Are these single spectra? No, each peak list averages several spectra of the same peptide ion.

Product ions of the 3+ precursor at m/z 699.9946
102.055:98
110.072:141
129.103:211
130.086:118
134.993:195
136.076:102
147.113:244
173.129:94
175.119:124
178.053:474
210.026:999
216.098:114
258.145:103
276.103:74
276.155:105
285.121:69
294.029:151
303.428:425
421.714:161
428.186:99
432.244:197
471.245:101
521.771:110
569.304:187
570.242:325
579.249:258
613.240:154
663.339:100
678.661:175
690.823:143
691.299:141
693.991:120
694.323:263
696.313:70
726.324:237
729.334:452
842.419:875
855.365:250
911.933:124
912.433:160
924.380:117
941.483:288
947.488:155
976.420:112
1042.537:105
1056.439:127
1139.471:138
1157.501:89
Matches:
1. M(+15.99)GAHAEIESNTVIC(+57.02)HGVEK - 0.99
Mods: oxidation on M1 and carbamidomethylation on C14
Formula: C86H140N26O31S2
Matched intensity: 62%
Bond coverage: 12 of 18
Protein: UDP-N-acetylglucosamine 1-carboxyvinyltransferase (murA, P0A749)
Fragment assignments: 102.055 [immonium E], 110.072 [immonium H], 129.103 [y1-H2O+], 130.086 [y1-NH3+], 147.113 [y1+], 216.098 [int NT], 258.145 [y2-H2O+], 276.103 [b3+], 276.155 [y2+], 421.714 [y7++], 428.186 [b8++], 432.244 [y4+], 471.245 [y8++], 521.771 [y9++], 569.304 [y5+], 570.242 [b11-H2O++], 579.249 [b11++], 613.240 [b6+], 678.661 [precursor-CH4SO+++], 693.991 [precursor-H2O+++], 694.323 [precursor-NH3+++], 726.324 [b7+], 729.334 [y6+], 842.419 [y7+], 855.365 [b8+], 924.380 [b9-H2O+], 941.483 [y8+], 1042.537 [y9+], 1056.439 [b10+], 1139.471 [b11-H2O+], 1157.501 [b11+]

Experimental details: Species of origin: Escherichia coli. Fragmented by HCD.